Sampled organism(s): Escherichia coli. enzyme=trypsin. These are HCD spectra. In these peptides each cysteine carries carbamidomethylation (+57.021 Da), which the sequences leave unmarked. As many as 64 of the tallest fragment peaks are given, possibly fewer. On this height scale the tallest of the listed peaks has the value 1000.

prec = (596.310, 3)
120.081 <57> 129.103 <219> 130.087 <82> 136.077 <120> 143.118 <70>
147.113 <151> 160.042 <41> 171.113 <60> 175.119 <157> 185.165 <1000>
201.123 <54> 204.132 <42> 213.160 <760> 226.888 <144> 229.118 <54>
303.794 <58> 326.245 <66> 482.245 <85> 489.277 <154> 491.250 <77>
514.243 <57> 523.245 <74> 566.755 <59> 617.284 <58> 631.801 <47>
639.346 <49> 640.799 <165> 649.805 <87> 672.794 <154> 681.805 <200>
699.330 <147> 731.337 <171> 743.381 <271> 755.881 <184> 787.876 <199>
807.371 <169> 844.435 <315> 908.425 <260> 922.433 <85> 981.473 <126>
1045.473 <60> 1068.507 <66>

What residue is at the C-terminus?
Residue: arginine (R).

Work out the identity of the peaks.
* 185.17 = a2
* 213.16 = b2
* 743.38 = y8-CH4SO
* 908.43 = y9
* 681.81 = y13²⁺
* 787.88 = y15²⁺
* 755.88 = y15-CH4SO²⁺
* 731.34 = y14²⁺
* 807.37 = y8
* 175.12 = y1
* 672.79 = y13-H2O²⁺
* 489.28 = y5
* 649.81 = y13-CH4SO²⁺
* 523.25 = y10²⁺
* 143.12 = internal VA-CO
* 326.25 = b3
* 171.11 = internal VA
* 1045.47 = y10
* 566.76 = y11²⁺
* 617.28 = y12²⁺
* 514.24 = y10-H2O²⁺
* 201.12 = internal VE-CO
* 229.12 = internal VE

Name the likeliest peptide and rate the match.
IVLVETSHTGNM[Oxidation]GSVAR
Probability correct: 0.99

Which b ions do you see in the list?
b2 and b3.